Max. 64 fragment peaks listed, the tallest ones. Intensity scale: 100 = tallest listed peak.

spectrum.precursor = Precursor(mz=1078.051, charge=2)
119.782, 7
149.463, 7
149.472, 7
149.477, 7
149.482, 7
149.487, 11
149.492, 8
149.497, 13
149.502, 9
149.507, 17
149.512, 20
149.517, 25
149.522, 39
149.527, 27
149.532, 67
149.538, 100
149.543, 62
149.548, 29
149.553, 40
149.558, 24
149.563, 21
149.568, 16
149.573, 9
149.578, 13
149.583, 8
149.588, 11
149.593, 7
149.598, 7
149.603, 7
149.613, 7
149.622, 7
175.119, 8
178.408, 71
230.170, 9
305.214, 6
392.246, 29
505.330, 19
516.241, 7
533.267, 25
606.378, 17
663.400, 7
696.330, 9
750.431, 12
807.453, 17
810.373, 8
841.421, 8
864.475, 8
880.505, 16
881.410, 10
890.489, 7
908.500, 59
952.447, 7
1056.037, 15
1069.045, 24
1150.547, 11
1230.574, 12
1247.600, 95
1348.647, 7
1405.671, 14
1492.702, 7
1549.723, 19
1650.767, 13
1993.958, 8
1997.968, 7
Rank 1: (tmtpro)-SLTGSGTPPTAANYPSSSR
Posterior probability: 99%
Other possibilities: nothing close
Matched intensity: 38%; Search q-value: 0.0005; Protein's organism: Homo sapiens; Peptide ends: one end was not made by the enzyme; Order not shown by the fragments: P9-T10, P15-S18
Fragment annotation: {"y1": 175.119, "y5": 533.267, "y6": 696.330, "y7": 810.373, "y8": 881.410, "y9": 952.447, "y11": 1150.547, "y12": 1247.600, "y13": 1348.647, "y14": 1405.671, "y15": 1492.702, "y16": 1549.723, "y17": 1650.767, "b1": 392.246, "b2": 505.330, "b3": 606.378, "b4": 663.400, "b5": 750.431, "b6": 807.453, "b7": 908.500, "y5-NH3": 516.241, "y12-NH3": 1230.574, "b7-H2O": 890.489, "a7": 880.505, "prec-H2O++": 1069.045, "whole tag": 305.214}

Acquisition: This sample is of Homo sapiens origin. Proteolysis was carried out with trypsin. The instrument was Orbitrap Fusion Lumos, and the fragmentation method was HCD.